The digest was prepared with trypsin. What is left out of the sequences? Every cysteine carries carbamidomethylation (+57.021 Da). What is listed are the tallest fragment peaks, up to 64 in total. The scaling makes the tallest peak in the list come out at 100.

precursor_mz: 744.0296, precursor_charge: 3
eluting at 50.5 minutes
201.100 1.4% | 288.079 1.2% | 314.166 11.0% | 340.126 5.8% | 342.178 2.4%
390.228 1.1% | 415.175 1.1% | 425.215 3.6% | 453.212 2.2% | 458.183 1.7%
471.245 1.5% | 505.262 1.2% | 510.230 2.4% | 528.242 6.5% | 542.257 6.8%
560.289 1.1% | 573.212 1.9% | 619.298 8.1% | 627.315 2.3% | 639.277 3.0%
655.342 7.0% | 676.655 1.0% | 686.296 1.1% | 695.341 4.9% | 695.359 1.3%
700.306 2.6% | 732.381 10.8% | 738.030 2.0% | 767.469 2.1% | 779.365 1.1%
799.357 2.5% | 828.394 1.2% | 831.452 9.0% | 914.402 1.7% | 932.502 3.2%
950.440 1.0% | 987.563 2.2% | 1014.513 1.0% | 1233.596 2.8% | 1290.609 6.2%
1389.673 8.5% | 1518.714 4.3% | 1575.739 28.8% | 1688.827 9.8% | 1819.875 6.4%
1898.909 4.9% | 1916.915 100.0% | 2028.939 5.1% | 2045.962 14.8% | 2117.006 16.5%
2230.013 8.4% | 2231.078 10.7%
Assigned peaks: {"y3 +DKK": 390.23, "y4 +D": 505.26, "y5 +N": 619.30, "y6 +I": 732.38, "y7 +V": 831.45, "y8 +T": 932.50, "y11 +DDA": 1233.60, "y12 +G": 1290.61, "y13 +V": 1389.67, "y13^2+": 695.34, "y14 +E": 1518.71, "y15 +G": 1575.74, "y16 +L": 1688.83, "y17 +M": 1819.88, "y18 +P": 1916.92, "y19 +E": 2045.96, "y20 +A": 2117.01, "b3 +IAE": 314.17, "b5 +PM": 542.26, "b6 +L": 655.34, "y15-H2O^2+": 779.37, "y18-H2O": 1898.91, "y18-NH3^2+": 950.44, "y19-NH3": 2028.94, "prec-H2O^3+": 738.03, "internal GDD": 288.08, "internal INDD": 458.18, "internal PMLGE": 528.24, "internal PMLGEV": 627.32}
Top hit: IAEPMLGEVGDDATVINDDKK (99%)
Modified residues: none | Error: -7.4 ppm | Backbone bonds with an ion: 16 of 20 | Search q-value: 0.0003 | Measured neutral mass: 2229.067 Da | Termini: one end was not made by the enzyme | Stretches of unproven order: D11-A13, D19-K21